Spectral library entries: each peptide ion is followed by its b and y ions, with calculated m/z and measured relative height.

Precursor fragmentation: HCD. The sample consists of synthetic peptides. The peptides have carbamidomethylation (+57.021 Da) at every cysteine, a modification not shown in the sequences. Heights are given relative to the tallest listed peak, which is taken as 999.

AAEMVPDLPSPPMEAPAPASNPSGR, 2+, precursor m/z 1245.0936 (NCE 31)
143.081   220 <b2>
175.119   50 <y1>
232.140   30 <y2>
272.124   799 <b3>
319.172   20 <y3>
403.165   629 <b4>
416.225   310 <y4>
502.233   340 <b5>
530.268   80 <y5>
599.286   40 <b6>
617.300   80 <y6>
691.330   20 <y14++>
739.856   999 <y15++>
783.372   20 <y16++>
785.390   480 <y8>
827.397   130 <b8>
831.899   170 <y17++>
856.427   40 <y9>
888.441   90 <y18++>
953.480   589 <y10>
994.481   190 <y20++>
1011.482   30 <b10>
1024.517   350 <y11>
1153.560   110 <y12>
1284.600   30 <y13>
1381.653   140 <y14>
1478.706   529 <y15>
1565.738   100 <y16>
1662.790   859 <y17>
1775.875   100 <y18>
1890.901   20 <y19>
1987.954   370 <y20>

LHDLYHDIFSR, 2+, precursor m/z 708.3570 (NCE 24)
175.119   50 <y1>
251.150   789 <b2>
262.151   50 <y2>
366.177   410 <b3>
409.219   100 <y3>
479.261   270 <b4>
522.303   210 <y4>
525.772   10 <y8++>
583.285   300 <y9++>
637.330   190 <y5>
642.325   240 <b5>
651.815   999 <y10++>
774.389   490 <y6>
779.383   90 <b6>
894.410   140 <b7>
937.453   440 <y7>
1007.495   60 <b8>
1050.537   290 <y8>
1154.563   30 <b9>
1165.564   899 <y9>
1241.595   20 <b10>

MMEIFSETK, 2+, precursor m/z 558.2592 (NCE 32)
147.113   70 <y1>
248.160   350 <y2>
263.088   480 <b2>
306.155   20 <y5++>
377.203   90 <y3>
392.131   360 <b3>
464.235   380 <y4>
492.739   10 <y8++>
505.215   20 <b4>
611.304   669 <y5>
724.388   519 <y6>
853.430   999 <y7>
984.471   440 <y8>

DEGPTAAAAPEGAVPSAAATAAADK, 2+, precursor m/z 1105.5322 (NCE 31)
147.113   20 <y1>
245.077   20 <b2>
262.140   40 <y2>
302.098   50 <b3>
333.177   60 <y3>
399.151   30 <b4>
404.214   80 <y4>
475.251   70 <y5>
500.199   30 <b5>
571.236   120 <b6>
576.299   120 <y6>
642.273   140 <b7>
647.336   130 <y7>
713.310   200 <b8>
713.862   20 <y16++>
718.373   110 <y8>
784.347   210 <b9>
789.410   60 <y9>
876.442   30 <y10>
973.495   999 <y11>
1072.563   130 <y12>
1138.501   10 <b13>
1143.600   30 <y13>
1200.622   130 <y14>
1237.570   20 <b14>
1329.664   40 <y15>
1426.717   989 <y16>
1497.754   230 <y17>
1568.792   150 <y18>
1639.829   100 <y19>
1710.866   20 <y20>

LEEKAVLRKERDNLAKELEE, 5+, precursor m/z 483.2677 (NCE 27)
148.060   480 <y1>
243.134   139 <b2>
277.103   13 <y2>
372.177   13 <b3>
500.271   25 <b4>
527.962   51 <b13+++>
565.656   114 <b14+++>
571.309   999 <b5>
581.651   51 <y14+++>
589.336   240 <b15+++>
614.674   38 <y15+++>
632.034   114 <b16+++>
638.353   63 <y16+++>
647.325   51 <y5>
675.048   139 <b17+++>
681.052   25 <y17+++>
737.381   25 <y12++>
883.500   25 <b15++>

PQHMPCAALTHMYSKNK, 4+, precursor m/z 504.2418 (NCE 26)
147.113   42 <y1>
226.119   21 <b2>
261.156   21 <y2>
363.178   106 <b3>
376.154   53 <b6++>
385.697   11 <y6++>
411.673   32 <b7++>
415.527   64 <b11+++>
447.191   32 <b8++>
454.226   32 <y7++>
459.207   21 <b12+++>
476.283   21 <y4>
494.218   64 <b4>
504.750   999 <y8++>
507.583   191 <y13+++>
561.292   21 <y9++>
596.811   64 <y10++>
622.787   21 <b11++>
632.329   117 <y11++>
639.346   74 <y5>
712.345   53 <y12++>
760.871   85 <y13++>
770.387   64 <y6>

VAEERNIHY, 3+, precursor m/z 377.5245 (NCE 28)
171.113   40 <b2>
182.081   40 <y1>
319.140   140 <y2>
351.688   20 <y5++>
416.209   130 <y6++>
480.730   230 <y7++>
516.249   999 <y8++>
831.411   20 <y6>

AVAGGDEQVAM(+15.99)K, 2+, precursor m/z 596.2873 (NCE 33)
147.113   130 <y1>
171.113   999 <b2>
242.150   150 <b3>
294.148   200 <y2>
299.171   40 <b4>
361.181   10 <y6++>
365.185   400 <y3>
418.695   10 <y7++>
447.205   40 <y8++>
464.254   180 <y4>
471.220   10 <b6>
475.716   60 <y9++>
511.235   150 <y10++>
560.769   20 <y11++>
592.312   130 <y5>
600.262   10 <b7>
721.355   150 <y6>
728.321   90 <b8>
827.389   10 <b9>
836.382   90 <y7>
893.403   210 <y8>
950.425   490 <y9>
1021.462   739 <y10>

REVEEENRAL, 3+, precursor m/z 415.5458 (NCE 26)
132.102   190 <y1>
203.139   80 <y2>
286.151   390 <b2>
359.240   110 <y3>
385.219   999 <b3>
473.283   819 <y4>
514.262   859 <b4>
521.749   320 <b8++>
557.268   100 <b9++>
602.326   539 <y5>
643.305   450 <b5>
731.368   420 <y6>
772.347   110 <b6>

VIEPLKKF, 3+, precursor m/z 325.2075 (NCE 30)
166.086   270 <y1>
213.160   80 <b2>
294.181   539 <y2>
316.710   999 <y5++>
342.202   20 <b3>
381.231   10 <y6++>
422.276   460 <y3>
437.773   30 <y7++>
535.360   190 <y4>
632.413   929 <y5>
761.456   50 <y6>

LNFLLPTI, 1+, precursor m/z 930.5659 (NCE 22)
228.134   20 <b2>
330.202   500 <y3>
375.203   250 <b3>
443.286   210 <y4>
488.287   879 <b4>
601.371   999 <b5>
698.424   30 <b6>
703.439   20 <y6>
799.471   40 <b7>

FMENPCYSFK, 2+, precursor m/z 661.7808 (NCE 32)
147.113   392 <y1>
279.116   345 <b2>
294.181   274 <y2>
381.213   190 <y3>
401.184   71 <y6++>
408.159   107 <b3>
544.277   178 <y4>
704.307   83 <y5>
801.360   999 <y6>
915.403   333 <y7>
1029.380   262 <b8>
1044.446   476 <y8>
1175.486   119 <y9>
1176.449   178 <b9>

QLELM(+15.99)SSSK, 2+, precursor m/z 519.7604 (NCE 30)
147.113   160 <y1>
234.145   220 <y2>
242.150   170 <b2>
278.126   40 <y5++>
321.177   200 <y3>
334.668   160 <y6++>
371.193   50 <b3>
399.189   10 <y7++>
408.209   709 <y4>
455.731   30 <y8++>
555.244   819 <y5>
668.328   799 <y6>
797.371   999 <y7>
892.408   40 <b8>
910.455   150 <y8>